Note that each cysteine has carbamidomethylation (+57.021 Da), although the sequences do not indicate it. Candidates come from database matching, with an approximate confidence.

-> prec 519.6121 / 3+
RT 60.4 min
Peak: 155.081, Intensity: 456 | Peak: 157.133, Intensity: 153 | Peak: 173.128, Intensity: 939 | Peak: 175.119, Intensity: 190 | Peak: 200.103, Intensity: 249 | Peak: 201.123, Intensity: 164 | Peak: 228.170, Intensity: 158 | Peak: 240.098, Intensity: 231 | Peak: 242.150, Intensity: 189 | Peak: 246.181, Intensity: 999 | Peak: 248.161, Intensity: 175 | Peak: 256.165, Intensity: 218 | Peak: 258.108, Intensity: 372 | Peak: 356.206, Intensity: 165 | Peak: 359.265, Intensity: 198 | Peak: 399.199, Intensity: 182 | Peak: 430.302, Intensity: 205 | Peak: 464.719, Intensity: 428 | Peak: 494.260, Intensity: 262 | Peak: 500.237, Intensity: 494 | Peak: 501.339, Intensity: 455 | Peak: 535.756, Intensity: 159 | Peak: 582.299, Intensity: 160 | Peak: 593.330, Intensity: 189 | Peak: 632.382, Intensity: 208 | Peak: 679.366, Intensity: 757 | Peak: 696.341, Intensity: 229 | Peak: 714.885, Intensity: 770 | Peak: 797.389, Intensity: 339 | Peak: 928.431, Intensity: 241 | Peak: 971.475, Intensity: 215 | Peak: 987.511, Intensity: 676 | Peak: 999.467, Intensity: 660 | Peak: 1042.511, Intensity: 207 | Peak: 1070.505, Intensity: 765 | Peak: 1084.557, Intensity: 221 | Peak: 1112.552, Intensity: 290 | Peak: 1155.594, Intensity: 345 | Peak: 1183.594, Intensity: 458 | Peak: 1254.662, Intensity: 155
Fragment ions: 246.181 y2 +VK; 359.265 y3 +I; 430.302 y4 +A; 501.339 y5 +A; 632.382 y6 +M; 679.366 y13^2; 714.885 y14^2 +A; 200.103 b3 +GAA; 228.170 y2-H2O; 256.165 internal AAI; 356.206 internal AGAR
Candidate peptides:
1. GAAGARPENTMAAIVK [0.90]
Chemical formula: C65H113N21O21S
Monoisotopic mass: 1555.8141 Da
Precursor error: +0.3 ppm
Intensity explained: 31%
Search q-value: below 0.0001
Protein match: Glycerophosphoryl diester phosphodiesterase family protein (SPO0301, Q5LX79)
Protein positions: 357-372
Precursor neutral mass: 1555.814 Da
Residues the ladder does not order: G1-A2, G4-T10, V15-K16

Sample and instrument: Organisms in this study: Alteromonas macleodii and Ruegeria pomeroyi DSS-3. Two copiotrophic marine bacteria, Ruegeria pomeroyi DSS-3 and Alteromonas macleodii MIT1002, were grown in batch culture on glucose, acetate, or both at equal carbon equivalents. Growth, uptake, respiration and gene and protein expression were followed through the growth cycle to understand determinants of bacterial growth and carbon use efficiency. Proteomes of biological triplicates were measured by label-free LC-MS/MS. The sample: strain: DSS-3; material: cells; medium: glucose + acetate. The proteins were cleaved with trypsin. Instrument: Orbitrap Fusion.